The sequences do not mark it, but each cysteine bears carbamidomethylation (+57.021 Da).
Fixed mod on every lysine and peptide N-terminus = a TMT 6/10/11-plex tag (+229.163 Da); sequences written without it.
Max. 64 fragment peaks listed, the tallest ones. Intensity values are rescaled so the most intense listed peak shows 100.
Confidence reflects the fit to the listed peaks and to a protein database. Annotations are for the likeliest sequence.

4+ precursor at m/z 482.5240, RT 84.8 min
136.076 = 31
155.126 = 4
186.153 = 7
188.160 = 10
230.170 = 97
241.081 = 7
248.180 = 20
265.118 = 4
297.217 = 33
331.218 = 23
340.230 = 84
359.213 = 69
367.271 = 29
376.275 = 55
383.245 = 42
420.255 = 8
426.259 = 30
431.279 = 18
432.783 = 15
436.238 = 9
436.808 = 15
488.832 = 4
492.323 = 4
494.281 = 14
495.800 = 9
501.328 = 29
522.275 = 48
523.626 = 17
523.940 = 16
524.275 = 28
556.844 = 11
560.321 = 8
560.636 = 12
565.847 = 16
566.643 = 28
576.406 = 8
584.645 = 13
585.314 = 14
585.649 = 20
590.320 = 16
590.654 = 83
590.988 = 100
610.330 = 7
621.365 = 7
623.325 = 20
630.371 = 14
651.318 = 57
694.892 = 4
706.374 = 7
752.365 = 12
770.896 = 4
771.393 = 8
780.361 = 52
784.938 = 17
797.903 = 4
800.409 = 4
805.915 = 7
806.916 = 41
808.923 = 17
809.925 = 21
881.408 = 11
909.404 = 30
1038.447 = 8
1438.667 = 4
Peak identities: 136.076 Imm-Y | 230.170 cleaved tag | 297.217 y3+++ | 331.218 a1 | 340.230 y4+++ | 359.213 b1 | 367.271 y2++ | 376.275 y1 | 383.245 y5+++ | 426.259 y6+++ | 436.808 y3-NH3++ | 494.281 a2 | 501.328 y4-NH3++ | 522.275 b2 | 523.626 y8+++ | 565.847 y5-NH3++ | 623.325 a3 | 630.371 y6-NH3++ | 651.318 b3 | 694.892 y7-NH3++ | 752.365 a4 | 780.361 b4 | 784.938 y8++ | 881.408 a5 | 909.404 b5 | 1038.447 b6
Matches:
* EYEEEERKK 0.99
PTMs: only the fixed ones; Elemental formula: C76[13C]12H142N17[15N]3O27; Bond coverage: 8 of 8; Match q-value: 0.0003; Measured neutral mass: 1926.067 Da; Order taken from the database: none

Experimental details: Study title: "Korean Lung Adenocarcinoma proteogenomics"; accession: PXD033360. This one is from Homo sapiens. Experimental condition: material: lung tissue; clinical group: never-smoker lung adenocarcinoma without EGFR or ALK alteration; extract: tryptic peptides, high-pH reversed-phase fraction, global proteome; fraction: 19. The proteins underwent trypsin digestion. Fragmentation was carried out by HCD, with Q Exactive as the instrument.